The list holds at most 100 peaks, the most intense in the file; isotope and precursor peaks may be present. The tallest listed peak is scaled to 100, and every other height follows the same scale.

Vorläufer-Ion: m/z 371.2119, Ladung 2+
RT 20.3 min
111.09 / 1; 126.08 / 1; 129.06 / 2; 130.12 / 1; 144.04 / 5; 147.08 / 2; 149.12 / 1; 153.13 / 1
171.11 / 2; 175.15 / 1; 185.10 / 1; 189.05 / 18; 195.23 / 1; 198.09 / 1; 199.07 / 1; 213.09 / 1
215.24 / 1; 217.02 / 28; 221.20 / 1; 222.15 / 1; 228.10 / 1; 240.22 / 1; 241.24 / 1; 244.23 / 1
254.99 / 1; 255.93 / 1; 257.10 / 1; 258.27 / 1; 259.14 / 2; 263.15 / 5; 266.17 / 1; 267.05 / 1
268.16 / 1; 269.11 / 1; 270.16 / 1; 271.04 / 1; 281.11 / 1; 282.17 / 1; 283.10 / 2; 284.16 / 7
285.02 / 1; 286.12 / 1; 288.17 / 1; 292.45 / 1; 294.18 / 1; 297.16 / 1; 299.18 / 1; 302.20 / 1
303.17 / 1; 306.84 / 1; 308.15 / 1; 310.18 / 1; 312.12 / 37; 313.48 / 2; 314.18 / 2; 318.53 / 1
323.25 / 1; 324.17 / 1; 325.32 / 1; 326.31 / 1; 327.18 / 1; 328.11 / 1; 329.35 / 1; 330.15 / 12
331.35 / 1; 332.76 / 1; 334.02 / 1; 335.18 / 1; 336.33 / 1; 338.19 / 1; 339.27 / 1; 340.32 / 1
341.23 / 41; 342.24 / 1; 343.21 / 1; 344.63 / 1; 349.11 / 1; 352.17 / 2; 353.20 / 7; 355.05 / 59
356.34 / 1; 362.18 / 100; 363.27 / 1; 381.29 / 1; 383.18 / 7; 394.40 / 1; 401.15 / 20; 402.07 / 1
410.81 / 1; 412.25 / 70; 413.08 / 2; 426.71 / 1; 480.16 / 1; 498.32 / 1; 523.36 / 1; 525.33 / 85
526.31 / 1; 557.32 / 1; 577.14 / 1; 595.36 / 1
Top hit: DTIAPPK - secure
Calculated mass: 740.4069 Da
Precursor error: +3.2 ppm
Matched intensity: 77%
Bonds covered: 4 of 6
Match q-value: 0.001
Neutral mass: 740.409 Da
Labelled peaks: y1-H2O = 129.06, a2 = 189.05, b2 = 217.02, y5²⁺ = 263.15, b3-H2O = 312.12, y6²⁺ = 314.18, b3 = 330.15, y3 = 341.23, precursor-H2O²⁺ = 362.18, b4-H2O = 383.18, b4 = 401.15, b4 13C = 402.07, y4 = 412.25, y4 13C = 413.08, y5 = 525.33, y5 13C = 526.31

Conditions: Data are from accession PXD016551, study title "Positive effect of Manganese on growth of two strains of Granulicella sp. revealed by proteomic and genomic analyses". The biological source of the sample is Granulicella sp. Cells bead-beaten in TE buffer, cytosolic proteins separated by SDS-PAGE, lanes cut into 10 slices, in-gel trypsin digestion; EASY-nLC II 76 min gradient, LTQ Orbitrap Velos, data-dependent top-20 CID, positive mode. The proteins underwent trypsin digestion. Peptides were fragmented with CID and the spectra were recorded on LTQ Orbitrap Velos. Fragment tolerance: 0.5 m/z.